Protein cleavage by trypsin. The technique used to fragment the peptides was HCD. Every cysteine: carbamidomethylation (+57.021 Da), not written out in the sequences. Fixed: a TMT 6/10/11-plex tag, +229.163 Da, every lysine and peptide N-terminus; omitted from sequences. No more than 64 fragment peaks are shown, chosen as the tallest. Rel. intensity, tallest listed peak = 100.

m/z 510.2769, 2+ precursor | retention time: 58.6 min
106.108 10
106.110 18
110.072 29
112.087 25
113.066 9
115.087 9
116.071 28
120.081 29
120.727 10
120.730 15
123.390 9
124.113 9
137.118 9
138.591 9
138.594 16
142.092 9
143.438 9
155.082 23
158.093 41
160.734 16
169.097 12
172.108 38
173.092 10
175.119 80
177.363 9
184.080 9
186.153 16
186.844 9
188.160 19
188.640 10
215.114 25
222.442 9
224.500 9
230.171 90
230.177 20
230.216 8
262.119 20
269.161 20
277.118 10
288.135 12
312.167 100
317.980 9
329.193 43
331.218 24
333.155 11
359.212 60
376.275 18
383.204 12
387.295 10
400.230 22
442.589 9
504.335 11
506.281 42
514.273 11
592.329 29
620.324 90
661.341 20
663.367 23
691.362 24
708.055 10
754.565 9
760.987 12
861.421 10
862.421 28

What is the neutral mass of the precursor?
The m/z less the proton mass (1.00728), all multiplied by 2, is 1018.539 Da.

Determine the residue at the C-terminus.
R = arginine.

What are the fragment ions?
175.119  y1
329.193  y3
400.230  y4
514.273  y5
661.341  y6
359.212  b1
506.281  b2
620.324  b3
691.362  b4
158.093  y1-NH3
215.114  y2-NH3
312.167  y3-NH3
383.204  y4-NH3
331.218  a1
592.329  a3
663.367  a4
155.082  internal PG
169.097  internal AP
262.119  internal FN
333.155  internal FNA
112.087  immonium R-NH3
120.081  immonium F
230.171  intact tag

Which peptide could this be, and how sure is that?
EFNAPGR
Assignment confidence: 0.99
Lower-ranked matches: nothing close

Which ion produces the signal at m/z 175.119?
The annotation at m/z 175.119 is y1, which stands for the last residue (R), charge 1+.

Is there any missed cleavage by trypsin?
Missed cleavages: none.

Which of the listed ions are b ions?
b1, b2, b3 and b4.

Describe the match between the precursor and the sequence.
Taking 510.2772 as the calculated m/z, the error equals -0.6 ppm.